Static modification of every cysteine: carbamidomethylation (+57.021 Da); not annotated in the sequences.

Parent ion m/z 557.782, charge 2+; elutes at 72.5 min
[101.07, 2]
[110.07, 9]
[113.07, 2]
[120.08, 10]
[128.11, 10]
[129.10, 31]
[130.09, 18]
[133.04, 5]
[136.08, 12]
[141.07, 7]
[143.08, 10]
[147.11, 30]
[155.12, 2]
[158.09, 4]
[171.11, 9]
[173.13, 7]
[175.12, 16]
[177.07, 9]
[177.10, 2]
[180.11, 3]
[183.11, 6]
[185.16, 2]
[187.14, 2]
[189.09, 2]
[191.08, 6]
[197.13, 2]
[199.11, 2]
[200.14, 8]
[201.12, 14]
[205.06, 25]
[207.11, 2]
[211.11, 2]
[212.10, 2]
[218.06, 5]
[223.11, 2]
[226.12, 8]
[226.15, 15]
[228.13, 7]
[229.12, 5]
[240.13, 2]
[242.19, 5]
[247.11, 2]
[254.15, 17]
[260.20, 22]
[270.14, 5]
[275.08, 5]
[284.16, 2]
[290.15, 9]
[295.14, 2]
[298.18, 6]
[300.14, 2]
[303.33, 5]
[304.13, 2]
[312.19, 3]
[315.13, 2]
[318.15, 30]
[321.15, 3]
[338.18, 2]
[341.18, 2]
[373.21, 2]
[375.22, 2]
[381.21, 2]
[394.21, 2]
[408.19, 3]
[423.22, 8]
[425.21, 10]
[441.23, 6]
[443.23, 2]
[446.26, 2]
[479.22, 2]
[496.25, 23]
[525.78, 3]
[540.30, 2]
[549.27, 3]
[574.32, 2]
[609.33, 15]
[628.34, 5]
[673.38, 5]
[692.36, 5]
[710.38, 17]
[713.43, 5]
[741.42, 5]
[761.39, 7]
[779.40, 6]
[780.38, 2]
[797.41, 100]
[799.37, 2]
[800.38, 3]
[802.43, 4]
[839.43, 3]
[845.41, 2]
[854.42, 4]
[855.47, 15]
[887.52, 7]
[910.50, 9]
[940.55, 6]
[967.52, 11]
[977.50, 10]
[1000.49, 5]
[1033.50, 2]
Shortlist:
1. M(+15.99)GISTLASYR	0.75
2. M(+15.99)GISTIASYR	0.25
Neutral mass: 1113.549 Da
Peak labels (first sequence):
175.12: y1
338.18: y2
425.21: y3
496.25: y4
609.33: y5
710.38: y6
797.41: y7
910.50: y8
967.52: y9
205.06: b2
318.15: b3
158.09: y1-NH3
321.15: y2-NH3
408.19: y3-NH3
479.22: y4-NH3
779.40: y7-H2O
780.38: y7-NH3
141.07: b2-CH4SO
254.15: b3-CH4SO
300.14: b3-H2O
341.18: b4-CH4SO
177.07: a2
290.15: a3
525.78: prec-CH4SO^2
549.27: prec-NH3^2
171.11: GI internal
173.13: IS-CO internal
183.11: IS-H2O internal
189.09: ST internal
201.12: IS internal
373.21: STLA internal
136.08: imm. Y

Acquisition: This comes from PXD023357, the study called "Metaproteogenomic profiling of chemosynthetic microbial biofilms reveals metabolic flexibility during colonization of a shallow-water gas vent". The sample: organism: microbial mat metagenome (Epsilon- and Gammaproteobacteria); material: filamentous microbial biofilm; setting: shallow-water marine gas vent, about 3 m depth; extract: total protein, Laemmli buffer and urea, in-gel trypsin digest; method: label-free nanoLC-MS/MS, C18, Q Exactive HF, data-dependent acquisition. The digestion used trypsin.